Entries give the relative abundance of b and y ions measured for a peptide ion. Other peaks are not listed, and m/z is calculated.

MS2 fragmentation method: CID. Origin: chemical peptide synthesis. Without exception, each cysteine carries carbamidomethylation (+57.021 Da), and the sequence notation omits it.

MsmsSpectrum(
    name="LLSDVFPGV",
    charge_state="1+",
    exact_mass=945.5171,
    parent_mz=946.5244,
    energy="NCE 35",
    x=[272.160, 419.229, 429.234, 518.297, 528.303, 675.371, 720.356, 772.424, 829.445],
    rel_int=[2.00, 21.00, 7.00, 1.00, 6.00, 100.00, 4.00, 6.00, 12.00],
    assignment=["y3", "y4", "b4", "y5", "b5", "b6", "y7", "b7", "b8"]
)

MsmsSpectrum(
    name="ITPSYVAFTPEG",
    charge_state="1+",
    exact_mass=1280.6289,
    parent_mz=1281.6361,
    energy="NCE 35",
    x=[621.288, 661.356, 720.356, 732.393, 879.461, 980.509, 1067.504, 1206.604],
    rel_int=[3.92, 5.88, 5.88, 9.80, 43.14, 100.00, 29.42, 11.77],
    assignment=["y6", "b6", "y7", "b7", "b8", "b9", "y10", "b11"]
)

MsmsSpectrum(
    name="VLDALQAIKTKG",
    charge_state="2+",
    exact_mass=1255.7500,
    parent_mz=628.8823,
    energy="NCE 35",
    x=[204.134, 213.160, 305.182, 328.187, 373.232, 399.224, 429.774, 433.277, 465.293, 476.795, 512.308, 522.806, 527.319, 546.361, 579.348, 591.366, 617.398, 640.366, 711.404, 745.457, 824.488, 858.541, 929.578, 952.583, 1044.605, 1053.630, 1157.689],
    rel_int=[6.25, 15.00, 26.25, 32.50, 7.50, 41.26, 7.50, 71.24, 23.75, 2.50, 32.50, 79.98, 25.00, 41.26, 41.26, 100.00, 43.75, 10.00, 56.25, 60.01, 68.75, 42.50, 28.76, 16.25, 54.98, 47.51, 2.50],
    assignment=["y2", "b2", "y3", "b3", "y7(2+)", "b4", "y8(2+)", "y4", "y9(2+)", "b9(2+)", "b5", "y10(2+)", "b10(2+)", "y5", "y11(2+)", "b11(2+)", "y6", "b6", "b7", "y7", "b8", "y8", "y9", "b9", "y10", "b10", "y11"]
)

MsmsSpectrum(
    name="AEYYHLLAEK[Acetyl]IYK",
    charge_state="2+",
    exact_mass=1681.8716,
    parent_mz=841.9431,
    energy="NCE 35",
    x=[310.176, 364.150, 423.260, 445.724, 527.214, 578.840, 593.366, 630.817, 660.372, 664.273, 687.359, 722.408, 741.903, 768.890, 777.357, 793.445, 806.424, 890.441, 906.529, 961.478, 1019.614, 1090.520, 1156.672, 1260.626, 1319.736, 1373.710, 1482.799, 1536.773],
    rel_int=[9.00, 10.00, 5.00, 1.00, 3.00, 31.01, 22.00, 6.00, 14.00, 29.00, 2.00, 25.00, 45.00, 1.00, 64.01, 64.99, 5.00, 39.99, 100.00, 20.00, 83.98, 17.00, 58.98, 20.00, 11.00, 25.00, 3.00, 9.00],
    assignment=["y2", "b3", "y3", "b7(2+)", "b4", "y9(2+)", "y4", "b10(2+)", "y10(2+)", "b5", "b11(2+)", "y5", "y11(2+)", "b12(2+)", "b6", "y6", "y12(2+)", "b7", "y7", "b8", "y8", "b9", "y9", "b10", "y10", "b11", "y11", "b12"]
)

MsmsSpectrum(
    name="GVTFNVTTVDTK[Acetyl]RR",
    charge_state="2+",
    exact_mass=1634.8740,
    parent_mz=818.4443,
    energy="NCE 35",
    x=[258.145, 405.213, 459.262, 501.326, 509.786, 519.256, 559.320, 602.373, 616.341, 618.325, 689.875, 717.400, 719.372, 731.388, 740.399, 789.934, 917.516, 919.488, 1018.564, 1034.515, 1117.632, 1231.675, 1461.770, 1479.791],
    rel_int=[2.00, 1.00, 2.00, 6.00, 5.00, 3.00, 6.00, 100.00, 5.00, 9.00, 9.00, 8.00, 6.00, 3.00, 9.00, 13.00, 3.00, 7.00, 5.00, 10.00, 1.00, 1.00, 15.00, 8.00],
    assignment=["b3", "b4", "y7(2+)", "y3", "y8(2+)", "b5", "y9(2+)", "y4", "y10(2+)", "b6", "y11(2+)", "y5", "b7", "b13(2+)", "y12(2+)", "y13(2+)", "y7", "b9", "y8", "b10", "y9", "y10", "b13", "y12"]
)

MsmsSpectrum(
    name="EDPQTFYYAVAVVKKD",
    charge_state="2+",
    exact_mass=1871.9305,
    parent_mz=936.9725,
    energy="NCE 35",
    x=[390.235, 489.303, 571.236, 588.372, 659.409, 718.304, 758.477, 766.411, 806.406, 814.938, 829.514, 870.454, 872.451, 881.368, 992.578, 1044.431, 1115.468, 1155.641, 1214.536, 1285.573, 1302.709, 1384.642, 1403.757, 1483.710],
    rel_int=[3.00, 2.00, 1.00, 2.00, 5.00, 2.00, 3.00, 2.00, 6.00, 100.00, 3.00, 10.00, 5.00, 8.00, 5.00, 2.00, 2.00, 8.00, 2.00, 2.00, 4.00, 2.00, 4.00, 1.00],
    assignment=["y3", "y4", "b5", "y5", "y6", "b6", "y7", "y13(2+)", "b14(2+)", "y14(2+)", "y8", "b15(2+)", "y15(2+)", "b7", "y9", "b8", "b9", "y10", "b10", "b11", "y11", "b12", "y12", "b13"]
)